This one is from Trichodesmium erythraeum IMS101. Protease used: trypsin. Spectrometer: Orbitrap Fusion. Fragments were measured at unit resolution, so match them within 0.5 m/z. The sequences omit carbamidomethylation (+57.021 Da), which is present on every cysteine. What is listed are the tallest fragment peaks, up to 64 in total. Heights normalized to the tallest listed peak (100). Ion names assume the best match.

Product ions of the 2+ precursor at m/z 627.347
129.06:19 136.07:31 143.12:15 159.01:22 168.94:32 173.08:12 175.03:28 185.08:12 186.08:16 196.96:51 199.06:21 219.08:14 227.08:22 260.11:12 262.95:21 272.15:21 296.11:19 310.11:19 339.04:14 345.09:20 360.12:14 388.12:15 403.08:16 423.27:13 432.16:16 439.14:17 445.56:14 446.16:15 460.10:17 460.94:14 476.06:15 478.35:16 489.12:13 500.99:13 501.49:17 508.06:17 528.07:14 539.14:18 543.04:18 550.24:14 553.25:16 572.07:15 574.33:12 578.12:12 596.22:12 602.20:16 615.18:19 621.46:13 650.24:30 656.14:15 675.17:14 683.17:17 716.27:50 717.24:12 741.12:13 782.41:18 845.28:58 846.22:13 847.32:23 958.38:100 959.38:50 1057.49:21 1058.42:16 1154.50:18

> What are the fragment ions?
y(8) 958.38, y(7) 845.28, b(2) 196.96, y(6) 716.27, y(8) isotope 959.38, a(2) 168.94, y(1) 175.03, y(9) 1057.49, b(3) 296.11, y(10) 1154.50, y(9) isotope 1058.42, y(5) 602.20, y(3) 360.12, y(7)++ 423.27, y(4) 489.12, y(7) isotope 846.22, y(6) isotope 717.24

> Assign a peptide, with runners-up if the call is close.
  VPVIENIEQGR - 0.99

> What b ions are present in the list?
b2 and b3.